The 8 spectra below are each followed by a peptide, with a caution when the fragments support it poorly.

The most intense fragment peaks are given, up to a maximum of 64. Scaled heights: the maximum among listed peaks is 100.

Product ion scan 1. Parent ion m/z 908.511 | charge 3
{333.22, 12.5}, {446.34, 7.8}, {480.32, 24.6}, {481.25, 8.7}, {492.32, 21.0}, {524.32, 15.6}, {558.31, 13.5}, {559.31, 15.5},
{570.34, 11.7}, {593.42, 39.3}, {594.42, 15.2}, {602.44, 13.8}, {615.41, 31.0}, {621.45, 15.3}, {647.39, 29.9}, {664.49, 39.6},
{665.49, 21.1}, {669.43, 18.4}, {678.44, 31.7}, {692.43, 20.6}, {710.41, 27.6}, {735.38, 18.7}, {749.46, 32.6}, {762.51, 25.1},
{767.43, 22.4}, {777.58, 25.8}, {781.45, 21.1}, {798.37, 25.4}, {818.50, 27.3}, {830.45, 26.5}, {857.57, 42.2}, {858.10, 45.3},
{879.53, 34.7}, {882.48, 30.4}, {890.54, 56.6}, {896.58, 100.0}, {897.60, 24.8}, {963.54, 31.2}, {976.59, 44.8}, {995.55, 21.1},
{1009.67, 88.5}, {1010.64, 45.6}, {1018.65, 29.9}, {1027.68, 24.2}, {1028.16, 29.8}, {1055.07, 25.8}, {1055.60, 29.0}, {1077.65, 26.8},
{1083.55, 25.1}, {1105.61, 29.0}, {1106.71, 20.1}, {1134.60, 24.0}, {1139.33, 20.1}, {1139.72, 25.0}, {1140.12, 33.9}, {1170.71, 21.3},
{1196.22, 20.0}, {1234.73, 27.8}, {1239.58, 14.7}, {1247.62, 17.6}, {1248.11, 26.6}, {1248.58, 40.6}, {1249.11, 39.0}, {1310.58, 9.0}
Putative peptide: ANVVADVQVLPIAQAQSLGALALFGEK at M+1 (confidence 0.90) / ANVVADVQ[Deamidated]VLPIAQAQSLGALALFGEK (confidence 0.05)
Fragment matches (best match):
{333.22, 12.5} = y3, {446.34, 7.8} = ?, {480.32, 24.6} = y4, {481.25, 8.7} = y4 iso1, {492.32, 21.0} = ?, {524.32, 15.6} = ?, {558.31, 13.5} = ?, {559.31, 15.5} = ?,
{570.34, 11.7} = b6, {593.42, 39.3} = y5, {594.42, 15.2} = y5 iso1, {602.44, 13.8} = ?, {615.41, 31.0} = ?, {621.45, 15.3} = ?, {647.39, 29.9} = y6-NH3, {664.49, 39.6} = y6,
{665.49, 21.1} = y6 iso1, {669.43, 18.4} = b7, {678.44, 31.7} = ?, {692.43, 20.6} = ?, {710.41, 27.6} = ?, {735.38, 18.7} = ?, {749.46, 32.6} = ?, {762.51, 25.1} = ?,
{767.43, 22.4} = ?, {777.58, 25.8} = y7, {781.45, 21.1} = ?, {798.37, 25.4} = ?, {818.50, 27.3} = ?, {830.45, 26.5} = ?, {857.57, 42.2} = y17++, {858.10, 45.3} = ?,
{879.53, 34.7} = b9-NH3, {882.48, 30.4} = ?, {890.54, 56.6} = ?, {896.58, 100.0} = b9, {897.60, 24.8} = b9 iso1, {963.54, 31.2} = y19++, {976.59, 44.8} = ?, {995.55, 21.1} = ?,
{1009.67, 88.5} = b10, {1010.64, 45.6} = b10 iso1, {1018.65, 29.9} = y10, {1027.68, 24.2} = y20++, {1028.16, 29.8} = ?, {1055.07, 25.8} = ?, {1055.60, 29.0} = ?, {1077.65, 26.8} = ?,
{1083.55, 25.1} = ?, {1105.61, 29.0} = y11, {1106.71, 20.1} = ?, {1134.60, 24.0} = y22++, {1139.33, 20.1} = ?, {1139.72, 25.0} = ?, {1140.12, 33.9} = ?, {1170.71, 21.3} = ?,
{1196.22, 20.0} = ?, {1234.73, 27.8} = ?, {1239.58, 14.7} = ?, {1247.62, 17.6} = ?, {1248.11, 26.6} = ?, {1248.58, 40.6} = ?, {1249.11, 39.0} = ?, {1310.58, 9.0} = ?

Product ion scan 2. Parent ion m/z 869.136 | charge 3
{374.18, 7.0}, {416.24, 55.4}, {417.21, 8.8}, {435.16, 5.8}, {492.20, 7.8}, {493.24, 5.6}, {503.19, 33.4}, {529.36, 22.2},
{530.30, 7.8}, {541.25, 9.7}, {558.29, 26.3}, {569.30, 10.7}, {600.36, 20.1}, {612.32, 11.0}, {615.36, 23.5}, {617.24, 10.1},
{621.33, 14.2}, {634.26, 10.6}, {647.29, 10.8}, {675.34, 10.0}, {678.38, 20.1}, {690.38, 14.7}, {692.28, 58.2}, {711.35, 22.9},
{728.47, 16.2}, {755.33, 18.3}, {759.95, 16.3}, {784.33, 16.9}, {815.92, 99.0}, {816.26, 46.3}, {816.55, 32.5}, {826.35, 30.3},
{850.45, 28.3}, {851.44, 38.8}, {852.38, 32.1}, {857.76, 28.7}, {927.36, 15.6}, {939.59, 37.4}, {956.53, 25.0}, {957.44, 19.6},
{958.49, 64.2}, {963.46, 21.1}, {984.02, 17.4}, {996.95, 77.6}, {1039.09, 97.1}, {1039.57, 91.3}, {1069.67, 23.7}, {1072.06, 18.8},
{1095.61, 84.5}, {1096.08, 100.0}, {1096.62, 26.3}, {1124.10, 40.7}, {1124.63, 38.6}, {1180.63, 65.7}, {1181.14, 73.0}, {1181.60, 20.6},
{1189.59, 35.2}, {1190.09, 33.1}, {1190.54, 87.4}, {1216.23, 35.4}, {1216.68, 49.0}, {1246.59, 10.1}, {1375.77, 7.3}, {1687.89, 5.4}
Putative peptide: [Carbamyl]-SRSEPPLPSAAELSAIVEQALGLAR (confidence 0.85) / anything else (confidence 0.15)
Fragment matches:
{374.18, 7.0} = b3, {416.24, 55.4} = y4, {417.21, 8.8} = y4 iso1, {435.16, 5.8} = ?, {492.20, 7.8} = ?, {493.24, 5.6} = ?, {503.19, 33.4} = b4, {529.36, 22.2} = y5,
{530.30, 7.8} = y5 iso1, {541.25, 9.7} = ?, {558.29, 26.3} = ?, {569.30, 10.7} = ?, {600.36, 20.1} = y6 or b5, {612.32, 11.0} = ?, {615.36, 23.5} = ?, {617.24, 10.1} = ?,
{621.33, 14.2} = ?, {634.26, 10.6} = ?, {647.29, 10.8} = ?, {675.34, 10.0} = ?, {678.38, 20.1} = ?, {690.38, 14.7} = ?, {692.28, 58.2} = ?, {711.35, 22.9} = y7-NH3,
{728.47, 16.2} = y7, {755.33, 18.3} = ?, {759.95, 16.3} = b15-H2O++, {784.33, 16.9} = ?, {815.92, 99.0} = ?, {816.26, 46.3} = ?, {816.55, 32.5} = b16-H2O++, {826.35, 30.3} = ?,
{850.45, 28.3} = y17++, {851.44, 38.8} = ?, {852.38, 32.1} = ?, {857.76, 28.7} = ?, {927.36, 15.6} = ?, {939.59, 37.4} = b18++, {956.53, 25.0} = y9, {957.44, 19.6} = y9 iso1,
{958.49, 64.2} = ?, {963.46, 21.1} = ?, {984.02, 17.4} = ?, {996.95, 77.6} = ?, {1039.09, 97.1} = b20++, {1039.57, 91.3} = ?, {1069.67, 23.7} = y10, {1072.06, 18.8} = ?,
{1095.61, 84.5} = b21++, {1096.08, 100.0} = ?, {1096.62, 26.3} = ?, {1124.10, 40.7} = b22++, {1124.63, 38.6} = ?, {1180.63, 65.7} = b23++, {1181.14, 73.0} = ?, {1181.60, 20.6} = ?,
{1189.59, 35.2} = ?, {1190.09, 33.1} = ?, {1190.54, 87.4} = ?, {1216.23, 35.4} = b24++, {1216.68, 49.0} = ?, {1246.59, 10.1} = ?, {1375.77, 7.3} = ?, {1687.89, 5.4} = ?

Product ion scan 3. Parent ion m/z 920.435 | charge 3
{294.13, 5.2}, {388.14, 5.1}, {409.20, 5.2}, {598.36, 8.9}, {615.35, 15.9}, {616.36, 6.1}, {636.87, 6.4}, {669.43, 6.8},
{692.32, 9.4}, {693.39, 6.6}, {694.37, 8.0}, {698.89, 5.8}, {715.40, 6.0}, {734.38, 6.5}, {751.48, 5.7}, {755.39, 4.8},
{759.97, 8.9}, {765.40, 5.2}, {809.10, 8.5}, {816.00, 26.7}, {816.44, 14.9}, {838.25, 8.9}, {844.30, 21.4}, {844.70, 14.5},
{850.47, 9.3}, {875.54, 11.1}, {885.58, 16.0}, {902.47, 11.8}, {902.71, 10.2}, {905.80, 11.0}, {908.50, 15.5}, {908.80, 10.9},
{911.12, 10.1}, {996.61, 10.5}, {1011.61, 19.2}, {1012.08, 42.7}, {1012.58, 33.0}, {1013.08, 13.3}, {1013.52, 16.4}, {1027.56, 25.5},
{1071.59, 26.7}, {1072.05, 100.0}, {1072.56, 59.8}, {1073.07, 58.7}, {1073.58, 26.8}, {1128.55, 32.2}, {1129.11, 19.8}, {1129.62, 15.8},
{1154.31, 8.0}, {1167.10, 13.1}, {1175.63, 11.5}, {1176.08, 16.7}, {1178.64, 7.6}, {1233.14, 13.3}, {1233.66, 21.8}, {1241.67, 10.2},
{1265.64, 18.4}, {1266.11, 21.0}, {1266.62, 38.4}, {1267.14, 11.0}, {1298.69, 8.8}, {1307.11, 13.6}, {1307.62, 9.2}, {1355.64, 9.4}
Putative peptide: TSDPHSATAQFFIN[Deamidated]LTDNEFLDFK (confidence 0.35) / TSDPHSATAQ[Deamidated]FFINLTDNEFLDFK (confidence 0.30) / TSDPHSATAQFFINLTDNEFLDFK at M+1 (confidence 0.10) / anything else (confidence 0.25)
Fragment matches (best match):
{294.13, 5.2} = y2, {388.14, 5.1} = ?, {409.20, 5.2} = y3, {598.36, 8.9} = ?, {615.35, 15.9} = ?, {616.36, 6.1} = ?, {636.87, 6.4} = b12-H2O++, {669.43, 6.8} = y5,
{692.32, 9.4} = ?, {693.39, 6.6} = ?, {694.37, 8.0} = ?, {698.89, 5.8} = ?, {715.40, 6.0} = ?, {734.38, 6.5} = ?, {751.48, 5.7} = ?, {755.39, 4.8} = ?,
{759.97, 8.9} = b14++, {765.40, 5.2} = ?, {809.10, 8.5} = y13++, {816.00, 26.7} = ?, {816.44, 14.9} = b15++, {838.25, 8.9} = ?, {844.30, 21.4} = ?, {844.70, 14.5} = ?,
{850.47, 9.3} = ?, {875.54, 11.1} = ?, {885.58, 16.0} = ?, {902.47, 11.8} = ?, {902.71, 10.2} = ?, {905.80, 11.0} = ?, {908.50, 15.5} = ?, {908.80, 10.9} = ?,
{911.12, 10.1} = ?, {996.61, 10.5} = b10, {1011.61, 19.2} = ?, {1012.08, 42.7} = ?, {1012.58, 33.0} = ?, {1013.08, 13.3} = ?, {1013.52, 16.4} = ?, {1027.56, 25.5} = y8,
{1071.59, 26.7} = ?, {1072.05, 100.0} = ?, {1072.56, 59.8} = ?, {1073.07, 58.7} = ?, {1073.58, 26.8} = ?, {1128.55, 32.2} = y9, {1129.11, 19.8} = ?, {1129.62, 15.8} = ?,
{1154.31, 8.0} = ?, {1167.10, 13.1} = b21-H2O++, {1175.63, 11.5} = ?, {1176.08, 16.7} = b21++, {1178.64, 7.6} = ?, {1233.14, 13.3} = ?, {1233.66, 21.8} = b22++, {1241.67, 10.2} = y10,
{1265.64, 18.4} = ?, {1266.11, 21.0} = ?, {1266.62, 38.4} = ?, {1267.14, 11.0} = ?, {1298.69, 8.8} = ?, {1307.11, 13.6} = b23++, {1307.62, 9.2} = ?, {1355.64, 9.4} = ?

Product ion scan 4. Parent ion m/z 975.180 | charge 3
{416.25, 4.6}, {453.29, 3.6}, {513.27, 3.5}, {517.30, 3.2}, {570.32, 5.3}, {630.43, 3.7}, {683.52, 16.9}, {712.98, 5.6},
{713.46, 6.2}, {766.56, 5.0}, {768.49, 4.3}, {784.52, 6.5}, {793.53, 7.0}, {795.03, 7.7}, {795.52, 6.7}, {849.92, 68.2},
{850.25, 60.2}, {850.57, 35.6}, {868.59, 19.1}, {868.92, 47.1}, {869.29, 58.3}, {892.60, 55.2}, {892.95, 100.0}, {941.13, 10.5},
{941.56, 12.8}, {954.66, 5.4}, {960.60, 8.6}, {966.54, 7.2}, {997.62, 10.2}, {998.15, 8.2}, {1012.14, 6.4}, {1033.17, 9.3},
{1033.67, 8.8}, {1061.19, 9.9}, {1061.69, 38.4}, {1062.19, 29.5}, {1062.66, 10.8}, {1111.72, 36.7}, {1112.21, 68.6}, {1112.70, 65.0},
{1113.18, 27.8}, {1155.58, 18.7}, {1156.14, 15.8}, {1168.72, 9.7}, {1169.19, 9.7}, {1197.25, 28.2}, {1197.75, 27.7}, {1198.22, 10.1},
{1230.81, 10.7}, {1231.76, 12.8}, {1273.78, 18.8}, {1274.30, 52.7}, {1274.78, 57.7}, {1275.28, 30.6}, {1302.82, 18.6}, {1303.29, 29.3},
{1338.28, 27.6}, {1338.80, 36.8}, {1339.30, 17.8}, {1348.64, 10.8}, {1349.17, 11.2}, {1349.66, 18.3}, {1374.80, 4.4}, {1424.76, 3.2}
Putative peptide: TFAGPGGLTGALVQ[Deamidated]IDGHPNILYLTPDGK (confidence 0.50) / TFAGPGGLTGALVQIDGHPN[Deamidated]ILYLTPDGK (confidence 0.45)
Fragment matches (best match):
{416.25, 4.6} = y4, {453.29, 3.6} = ?, {513.27, 3.5} = b6-H2O, {517.30, 3.2} = y5, {570.32, 5.3} = b7-H2O, {630.43, 3.7} = y6, {683.52, 16.9} = ?, {712.98, 5.6} = y13++,
{713.46, 6.2} = ?, {766.56, 5.0} = ?, {768.49, 4.3} = ?, {784.52, 6.5} = b9-H2O, {793.53, 7.0} = y7, {795.03, 7.7} = ?, {795.52, 6.7} = ?, {849.92, 68.2} = y25+++,
{850.25, 60.2} = ?, {850.57, 35.6} = ?, {868.59, 19.1} = ?, {868.92, 47.1} = y26+++, {869.29, 58.3} = ?, {892.60, 55.2} = ?, {892.95, 100.0} = y27+++, {941.13, 10.5} = y17++,
{941.56, 12.8} = ?, {954.66, 5.4} = ?, {960.60, 8.6} = ?, {966.54, 7.2} = ?, {997.62, 10.2} = y18++, {998.15, 8.2} = ?, {1012.14, 6.4} = ?, {1033.17, 9.3} = y19++,
{1033.67, 8.8} = ?, {1061.19, 9.9} = ?, {1061.69, 38.4} = y20++, {1062.19, 29.5} = ?, {1062.66, 10.8} = ?, {1111.72, 36.7} = ?, {1112.21, 68.6} = y21++, {1112.70, 65.0} = ?,
{1113.18, 27.8} = ?, {1155.58, 18.7} = ?, {1156.14, 15.8} = ?, {1168.72, 9.7} = y22++, {1169.19, 9.7} = ?, {1197.25, 28.2} = y23++, {1197.75, 27.7} = ?, {1198.22, 10.1} = ?,
{1230.81, 10.7} = y11, {1231.76, 12.8} = ?, {1273.78, 18.8} = ?, {1274.30, 52.7} = y25++, {1274.78, 57.7} = ?, {1275.28, 30.6} = ?, {1302.82, 18.6} = y26++, {1303.29, 29.3} = ?,
{1338.28, 27.6} = y27++, {1338.80, 36.8} = ?, {1339.30, 17.8} = ?, {1348.64, 10.8} = ?, {1349.17, 11.2} = ?, {1349.66, 18.3} = y12-H2O, {1374.80, 4.4} = ?, {1424.76, 3.2} = y13

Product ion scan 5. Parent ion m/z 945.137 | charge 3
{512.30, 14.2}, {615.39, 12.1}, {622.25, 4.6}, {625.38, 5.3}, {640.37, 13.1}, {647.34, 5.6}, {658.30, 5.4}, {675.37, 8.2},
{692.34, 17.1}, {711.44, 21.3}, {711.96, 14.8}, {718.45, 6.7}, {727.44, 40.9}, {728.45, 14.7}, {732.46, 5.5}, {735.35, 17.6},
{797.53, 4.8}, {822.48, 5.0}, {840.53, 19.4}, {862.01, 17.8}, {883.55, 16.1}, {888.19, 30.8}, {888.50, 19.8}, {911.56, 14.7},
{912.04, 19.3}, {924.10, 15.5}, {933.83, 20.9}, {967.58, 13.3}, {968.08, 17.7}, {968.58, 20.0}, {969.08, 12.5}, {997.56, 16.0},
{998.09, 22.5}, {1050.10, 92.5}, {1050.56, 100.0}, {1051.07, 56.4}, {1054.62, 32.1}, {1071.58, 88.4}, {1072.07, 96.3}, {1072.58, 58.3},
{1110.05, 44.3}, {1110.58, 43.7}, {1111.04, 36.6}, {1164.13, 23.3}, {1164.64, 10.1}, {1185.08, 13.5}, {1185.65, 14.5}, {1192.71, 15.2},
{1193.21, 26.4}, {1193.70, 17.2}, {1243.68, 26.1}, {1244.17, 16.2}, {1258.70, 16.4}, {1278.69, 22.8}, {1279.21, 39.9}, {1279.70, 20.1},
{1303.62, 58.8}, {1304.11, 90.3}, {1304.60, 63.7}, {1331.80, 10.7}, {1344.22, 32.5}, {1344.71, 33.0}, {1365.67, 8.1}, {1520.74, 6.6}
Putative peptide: [Carbamyl]-EPNAREQVVQNLVNMEVLSQYAMK (confidence 0.30) / anything else (confidence 0.70)
Fragment matches:
{512.30, 14.2} = y4, {615.39, 12.1} = ?, {622.25, 4.6} = y5-H2O, {625.38, 5.3} = ?, {640.37, 13.1} = y5, {647.34, 5.6} = ?, {658.30, 5.4} = ?, {675.37, 8.2} = ?,
{692.34, 17.1} = ?, {711.44, 21.3} = b12++, {711.96, 14.8} = ?, {718.45, 6.7} = ?, {727.44, 40.9} = y6, {728.45, 14.7} = y6 iso1, {732.46, 5.5} = ?, {735.35, 17.6} = ?,
{797.53, 4.8} = ?, {822.48, 5.0} = y7-H2O, {840.53, 19.4} = y7, {862.01, 17.8} = ?, {883.55, 16.1} = b15++, {888.19, 30.8} = y23+++, {888.50, 19.8} = ?, {911.56, 14.7} = ?,
{912.04, 19.3} = ?, {924.10, 15.5} = ?, {933.83, 20.9} = y16++, {967.58, 13.3} = b8, {968.08, 17.7} = ?, {968.58, 20.0} = ?, {969.08, 12.5} = ?, {997.56, 16.0} = b17++,
{998.09, 22.5} = ?, {1050.10, 92.5} = ?, {1050.56, 100.0} = ?, {1051.07, 56.4} = ?, {1054.62, 32.1} = ?, {1071.58, 88.4} = ?, {1072.07, 96.3} = ?, {1072.58, 58.3} = ?,
{1110.05, 44.3} = ?, {1110.58, 43.7} = ?, {1111.04, 36.6} = ?, {1164.13, 23.3} = ?, {1164.64, 10.1} = ?, {1185.08, 13.5} = ?, {1185.65, 14.5} = ?, {1192.71, 15.2} = ?,
{1193.21, 26.4} = ?, {1193.70, 17.2} = ?, {1243.68, 26.1} = ?, {1244.17, 16.2} = ?, {1258.70, 16.4} = ?, {1278.69, 22.8} = b22++, {1279.21, 39.9} = ?, {1279.70, 20.1} = ?,
{1303.62, 58.8} = ?, {1304.11, 90.3} = ?, {1304.60, 63.7} = ?, {1331.80, 10.7} = ?, {1344.22, 32.5} = b23++, {1344.71, 33.0} = ?, {1365.67, 8.1} = ?, {1520.74, 6.6} = b13

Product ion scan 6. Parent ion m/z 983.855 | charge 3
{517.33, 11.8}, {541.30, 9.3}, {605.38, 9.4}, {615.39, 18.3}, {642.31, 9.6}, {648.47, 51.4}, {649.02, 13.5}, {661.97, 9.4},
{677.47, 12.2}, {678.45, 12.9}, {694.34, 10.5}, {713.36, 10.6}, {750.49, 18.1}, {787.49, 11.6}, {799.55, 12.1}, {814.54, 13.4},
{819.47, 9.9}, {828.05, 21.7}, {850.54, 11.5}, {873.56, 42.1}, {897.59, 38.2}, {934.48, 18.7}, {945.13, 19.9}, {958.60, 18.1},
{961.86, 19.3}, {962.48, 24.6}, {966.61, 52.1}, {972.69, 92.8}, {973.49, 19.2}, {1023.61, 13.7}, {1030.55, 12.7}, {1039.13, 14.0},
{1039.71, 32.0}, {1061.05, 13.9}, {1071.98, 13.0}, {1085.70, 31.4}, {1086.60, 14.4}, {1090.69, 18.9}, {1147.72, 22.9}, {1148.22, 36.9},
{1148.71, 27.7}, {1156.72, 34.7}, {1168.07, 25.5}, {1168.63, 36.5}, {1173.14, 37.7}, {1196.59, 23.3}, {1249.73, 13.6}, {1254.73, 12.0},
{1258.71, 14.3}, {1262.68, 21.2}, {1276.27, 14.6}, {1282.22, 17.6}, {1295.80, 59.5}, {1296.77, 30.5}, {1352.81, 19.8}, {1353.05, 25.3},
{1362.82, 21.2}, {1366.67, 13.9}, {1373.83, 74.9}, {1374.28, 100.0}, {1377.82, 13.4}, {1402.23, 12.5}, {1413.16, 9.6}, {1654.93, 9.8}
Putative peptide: AQASTHGVGLYAPVACAGPLLVNELEALGK (confidence 0.90)
Fragment matches:
{517.33, 11.8} = y5, {541.30, 9.3} = ?, {605.38, 9.4} = ?, {615.39, 18.3} = ?, {642.31, 9.6} = ?, {648.47, 51.4} = y12++, {649.02, 13.5} = ?, {661.97, 9.4} = ?,
{677.47, 12.2} = ?, {678.45, 12.9} = ?, {694.34, 10.5} = ?, {713.36, 10.6} = ?, {750.49, 18.1} = ?, {787.49, 11.6} = ?, {799.55, 12.1} = b17++ or y16++, {814.54, 13.4} = ?,
{819.47, 9.9} = ?, {828.05, 21.7} = b18++, {850.54, 11.5} = ?, {873.56, 42.1} = y8, {897.59, 38.2} = y18++, {934.48, 18.7} = ?, {945.13, 19.9} = ?, {958.60, 18.1} = ?,
{961.86, 19.3} = ?, {962.48, 24.6} = ?, {966.61, 52.1} = ?, {972.69, 92.8} = y9, {973.49, 19.2} = y9 iso1, {1023.61, 13.7} = ?, {1030.55, 12.7} = ?, {1039.13, 14.0} = b22++,
{1039.71, 32.0} = ?, {1061.05, 13.9} = ?, {1071.98, 13.0} = ?, {1085.70, 31.4} = y10 or b11, {1086.60, 14.4} = ?, {1090.69, 18.9} = y22-H2O++, {1147.72, 22.9} = ?, {1148.22, 36.9} = ?,
{1148.71, 27.7} = ?, {1156.72, 34.7} = b12, {1168.07, 25.5} = ?, {1168.63, 36.5} = ?, {1173.14, 37.7} = ?, {1196.59, 23.3} = ?, {1249.73, 13.6} = ?, {1254.73, 12.0} = ?,
{1258.71, 14.3} = ?, {1262.68, 21.2} = ?, {1276.27, 14.6} = ?, {1282.22, 17.6} = ?, {1295.80, 59.5} = y12, {1296.77, 30.5} = y12 iso1, {1352.81, 19.8} = b14, {1353.05, 25.3} = y13,
{1362.82, 21.2} = ?, {1366.67, 13.9} = ?, {1373.83, 74.9} = b28++, {1374.28, 100.0} = ?, {1377.82, 13.4} = ?, {1402.23, 12.5} = b29++, {1413.16, 9.6} = ?, {1654.93, 9.8} = b18

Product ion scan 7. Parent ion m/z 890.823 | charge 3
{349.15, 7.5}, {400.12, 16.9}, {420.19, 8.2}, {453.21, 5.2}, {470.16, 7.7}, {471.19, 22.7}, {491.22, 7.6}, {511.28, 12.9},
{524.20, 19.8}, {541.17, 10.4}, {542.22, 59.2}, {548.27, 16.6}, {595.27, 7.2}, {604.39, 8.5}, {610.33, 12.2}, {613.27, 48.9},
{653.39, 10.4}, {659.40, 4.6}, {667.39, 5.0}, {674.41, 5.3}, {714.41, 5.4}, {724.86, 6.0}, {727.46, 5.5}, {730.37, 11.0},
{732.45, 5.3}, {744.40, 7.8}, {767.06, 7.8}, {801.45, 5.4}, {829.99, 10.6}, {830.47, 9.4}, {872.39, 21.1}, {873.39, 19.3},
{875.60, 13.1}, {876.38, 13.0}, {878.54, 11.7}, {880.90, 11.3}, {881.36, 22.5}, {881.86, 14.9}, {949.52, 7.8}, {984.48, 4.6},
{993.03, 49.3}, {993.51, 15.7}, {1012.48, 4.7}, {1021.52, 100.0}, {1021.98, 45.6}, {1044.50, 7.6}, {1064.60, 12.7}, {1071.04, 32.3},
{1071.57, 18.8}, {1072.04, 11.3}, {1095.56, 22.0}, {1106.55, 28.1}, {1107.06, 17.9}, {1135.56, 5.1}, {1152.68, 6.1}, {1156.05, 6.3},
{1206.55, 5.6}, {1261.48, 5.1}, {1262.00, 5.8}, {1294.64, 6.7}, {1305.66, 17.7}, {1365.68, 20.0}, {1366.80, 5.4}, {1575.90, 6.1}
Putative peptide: SLGTVAVGPQTGPDNLAAGVHPTALVAR at M+1 (confidence 0.90)
Fragment matches:
{349.15, 7.5} = ?, {400.12, 16.9} = ?, {420.19, 8.2} = ?, {453.21, 5.2} = ?, {470.16, 7.7} = ?, {471.19, 22.7} = ?, {491.22, 7.6} = ?, {511.28, 12.9} = ?,
{524.20, 19.8} = ?, {541.17, 10.4} = ?, {542.22, 59.2} = ?, {548.27, 16.6} = ?, {595.27, 7.2} = ?, {604.39, 8.5} = ?, {610.33, 12.2} = b7-H2O, {613.27, 48.9} = ?,
{653.39, 10.4} = ?, {659.40, 4.6} = ?, {667.39, 5.0} = b8-H2O, {674.41, 5.3} = ?, {714.41, 5.4} = ?, {724.86, 6.0} = ?, {727.46, 5.5} = y7, {730.37, 11.0} = ?,
{732.45, 5.3} = ?, {744.40, 7.8} = ?, {767.06, 7.8} = ?, {801.45, 5.4} = y16++, {829.99, 10.6} = y17++, {830.47, 9.4} = ?, {872.39, 21.1} = ?, {873.39, 19.3} = ?,
{875.60, 13.1} = ?, {876.38, 13.0} = ?, {878.54, 11.7} = ?, {880.90, 11.3} = y18++, {881.36, 22.5} = ?, {881.86, 14.9} = ?, {949.52, 7.8} = ?, {984.48, 4.6} = ?,
{993.03, 49.3} = y20++, {993.51, 15.7} = ?, {1012.48, 4.7} = ?, {1021.52, 100.0} = y21++, {1021.98, 45.6} = ?, {1044.50, 7.6} = ?, {1064.60, 12.7} = ?, {1071.04, 32.3} = y22++ or b23++,
{1071.57, 18.8} = ?, {1072.04, 11.3} = ?, {1095.56, 22.0} = ?, {1106.55, 28.1} = b24++ or y23++, {1107.06, 17.9} = ?, {1135.56, 5.1} = ?, {1152.68, 6.1} = ?, {1156.05, 6.3} = y24++,
{1206.55, 5.6} = y25++, {1261.48, 5.1} = ?, {1262.00, 5.8} = ?, {1294.64, 6.7} = ?, {1305.66, 17.7} = ?, {1365.68, 20.0} = ?, {1366.80, 5.4} = ?, {1575.90, 6.1} = ?

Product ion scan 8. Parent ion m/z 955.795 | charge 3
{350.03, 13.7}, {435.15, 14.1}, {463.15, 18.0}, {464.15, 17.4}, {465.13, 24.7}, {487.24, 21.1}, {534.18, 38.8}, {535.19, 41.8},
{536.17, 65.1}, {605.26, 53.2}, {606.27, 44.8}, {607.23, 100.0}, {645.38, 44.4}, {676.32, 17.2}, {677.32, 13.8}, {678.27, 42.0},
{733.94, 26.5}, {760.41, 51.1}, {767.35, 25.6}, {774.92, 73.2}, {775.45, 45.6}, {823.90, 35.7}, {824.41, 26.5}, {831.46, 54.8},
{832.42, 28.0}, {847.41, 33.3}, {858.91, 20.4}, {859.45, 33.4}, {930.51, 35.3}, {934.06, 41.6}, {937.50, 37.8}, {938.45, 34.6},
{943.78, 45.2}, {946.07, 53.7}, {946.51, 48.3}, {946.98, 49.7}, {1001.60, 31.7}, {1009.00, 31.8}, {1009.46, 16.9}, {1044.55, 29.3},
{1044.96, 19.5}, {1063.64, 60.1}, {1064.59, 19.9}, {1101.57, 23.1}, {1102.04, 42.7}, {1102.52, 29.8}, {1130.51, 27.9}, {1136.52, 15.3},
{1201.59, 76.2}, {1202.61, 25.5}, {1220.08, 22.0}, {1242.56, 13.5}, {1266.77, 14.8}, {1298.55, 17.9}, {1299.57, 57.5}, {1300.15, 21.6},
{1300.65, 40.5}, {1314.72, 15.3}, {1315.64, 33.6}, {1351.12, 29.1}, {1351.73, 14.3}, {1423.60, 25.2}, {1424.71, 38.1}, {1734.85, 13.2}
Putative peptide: QHDAKEESEVYPHLAEAVADGGELAAK at M+1 (confidence 0.90)
Fragment matches:
{350.03, 13.7} = ?, {435.15, 14.1} = b4-NH3, {463.15, 18.0} = b8++, {464.15, 17.4} = ?, {465.13, 24.7} = ?, {487.24, 21.1} = ?, {534.18, 38.8} = ?, {535.19, 41.8} = ?,
{536.17, 65.1} = ?, {605.26, 53.2} = ?, {606.27, 44.8} = ?, {607.23, 100.0} = ?, {645.38, 44.4} = y7, {676.32, 17.2} = ?, {677.32, 13.8} = ?, {678.27, 42.0} = ?,
{733.94, 26.5} = ?, {760.41, 51.1} = y8, {767.35, 25.6} = ?, {774.92, 73.2} = y16++, {775.45, 45.6} = ?, {823.90, 35.7} = ?, {824.41, 26.5} = ?, {831.46, 54.8} = y9,
{832.42, 28.0} = ?, {847.41, 33.3} = ?, {858.91, 20.4} = b15-H2O++, {859.45, 33.4} = ?, {930.51, 35.3} = y10, {934.06, 41.6} = ?, {937.50, 37.8} = ?, {938.45, 34.6} = ?,
{943.78, 45.2} = ?, {946.07, 53.7} = ?, {946.51, 48.3} = ?, {946.98, 49.7} = ?, {1001.60, 31.7} = y11, {1009.00, 31.8} = ?, {1009.46, 16.9} = ?, {1044.55, 29.3} = ?,
{1044.96, 19.5} = ?, {1063.64, 60.1} = ?, {1064.59, 19.9} = ?, {1101.57, 23.1} = b20-H2O++, {1102.04, 42.7} = ?, {1102.52, 29.8} = ?, {1130.51, 27.9} = y12, {1136.52, 15.3} = b10-NH3,
{1201.59, 76.2} = y13, {1202.61, 25.5} = y13 iso1, {1220.08, 22.0} = ?, {1242.56, 13.5} = y24++, {1266.77, 14.8} = ?, {1298.55, 17.9} = b11-H2O, {1299.57, 57.5} = ?, {1300.15, 21.6} = y25++,
{1300.65, 40.5} = ?, {1314.72, 15.3} = y14, {1315.64, 33.6} = ?, {1351.12, 29.1} = b26-NH3++ or b26-H2O++, {1351.73, 14.3} = ?, {1423.60, 25.2} = ?, {1424.71, 38.1} = ?, {1734.85, 13.2} = b15

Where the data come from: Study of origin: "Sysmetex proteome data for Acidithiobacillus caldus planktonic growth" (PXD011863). The sample was sourced from Acidithiobacillus caldus. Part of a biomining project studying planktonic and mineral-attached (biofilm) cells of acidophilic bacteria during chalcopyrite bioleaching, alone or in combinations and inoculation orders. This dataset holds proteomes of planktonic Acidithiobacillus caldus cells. Proteolytic enzyme: trypsin. What were the spectra measured on? LTQ Orbitrap Elite. MS2 resolution: low (0.5 m/z tolerance).